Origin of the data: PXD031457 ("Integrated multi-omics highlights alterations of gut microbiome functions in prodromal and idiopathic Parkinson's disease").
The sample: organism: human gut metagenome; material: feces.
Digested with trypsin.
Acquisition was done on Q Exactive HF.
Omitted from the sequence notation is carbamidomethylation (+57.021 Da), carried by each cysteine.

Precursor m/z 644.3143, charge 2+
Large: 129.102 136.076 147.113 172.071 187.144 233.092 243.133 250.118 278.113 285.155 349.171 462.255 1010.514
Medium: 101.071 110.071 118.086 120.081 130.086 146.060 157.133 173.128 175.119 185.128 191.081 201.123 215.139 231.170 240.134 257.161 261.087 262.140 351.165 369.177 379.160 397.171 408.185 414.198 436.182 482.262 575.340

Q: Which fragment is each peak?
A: 147.113 = y1 +K | 262.140 = y2 +D | 349.171 = y3 +S | 462.255 = y4 +L | 575.340 = y5 +I | 1010.514 = y9 | 278.113 = b2 +NY | 436.182 = b4 +GT | 129.102 = y1-H2O | 130.086 = y1-NH3 | 261.087 = b2-NH3 | 250.118 = a2 | 408.185 = a4 | 173.128 = int(LS-CO) | 201.123 = int(LS) | 379.160 = int(TNY) | 136.076 = imm. Y

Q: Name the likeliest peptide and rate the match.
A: NYGTNYILSDK
Confidence: almost certain
Other possibilities: none

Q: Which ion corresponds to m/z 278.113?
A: m/z 278.113 = b2; the first 2 residues (NY), charge 1+.

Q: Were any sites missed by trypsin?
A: No missed cleavages.

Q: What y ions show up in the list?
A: y1, y2, y3, y4, y5 and y9.

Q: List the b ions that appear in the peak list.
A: b2 and b4.